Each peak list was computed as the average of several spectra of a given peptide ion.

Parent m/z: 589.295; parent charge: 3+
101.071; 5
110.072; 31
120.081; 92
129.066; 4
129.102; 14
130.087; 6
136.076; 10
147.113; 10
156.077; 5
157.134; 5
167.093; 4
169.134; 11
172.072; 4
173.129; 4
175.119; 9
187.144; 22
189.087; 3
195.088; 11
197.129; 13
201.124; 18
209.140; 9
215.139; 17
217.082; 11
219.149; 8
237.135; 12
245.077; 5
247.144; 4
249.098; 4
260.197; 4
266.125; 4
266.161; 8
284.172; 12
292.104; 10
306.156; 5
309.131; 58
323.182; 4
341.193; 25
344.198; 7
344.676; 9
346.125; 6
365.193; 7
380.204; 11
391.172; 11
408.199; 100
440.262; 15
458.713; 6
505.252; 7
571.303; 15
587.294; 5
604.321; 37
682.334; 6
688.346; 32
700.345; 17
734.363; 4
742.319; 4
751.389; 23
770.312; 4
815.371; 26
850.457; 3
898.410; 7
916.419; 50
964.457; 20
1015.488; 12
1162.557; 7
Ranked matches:
1) [+43.0058]-QHVPVFVTDEMVGHK, probability 0.99
Theoretical neutral mass: 1764.8617 Da | Matched intensity: 82% | Backbone bonds with an ion: 14 of 14 | From protein: Small ribosomal subunit protein uS19 (rpsS, P0A7U3) | Location: 56-70 | Taxon: Escherichia coli | Residues whose order the peaks leave open: none
Ion assignments: 147.113 [y1+], 284.172 [y2+], 341.193 [y3+], 440.262 [y4+], 571.303 [y5+], 700.345 [y6+], 815.371 [y7+], 916.419 [y8+], 458.713 [y8++], 1015.488 [y9+], 1162.557 [y10+], 172.072 [b1+], 309.131 [b2+], 408.199 [b3+], 505.252 [b4+], 604.321 [b5+], 751.389 [b6+], 850.457 [b7+], 129.102 [y1-H2O+], 130.087 [y1-NH3+], 266.161 [y2-H2O+], 323.182 [y3-H2O+], 682.334 [y6-H2O+], 898.410 [y8-H2O+], 292.104 [b2-NH3+], 391.172 [b3-NH3+], 587.294 [b5-NH3+], 734.363 [b6-NH3+], 380.204 [a3+], 167.093 [int(GH-CO)], 169.134 [int(VP-CO)], 173.129 [int(VT-CO)], 189.087 [int(TD-CO)], 195.088 [int(GH)], 197.129 [int(VP)], 201.124 [int(VT)], 209.140 [int(HV-CO)], 217.082 [int(TD)], 219.149 [int(VF-CO)], 237.135 [int(HV)], 245.077 [int(DE)], 247.144 [int(VF)], 344.198 [int(PVF)], 346.125 [int(TDE)], 101.071 [imm(Q)], 110.072 [imm(H)], 120.081 [imm(F)]

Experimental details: The biological material was derived from Escherichia coli. For these spectra the fragmentation method was HCD.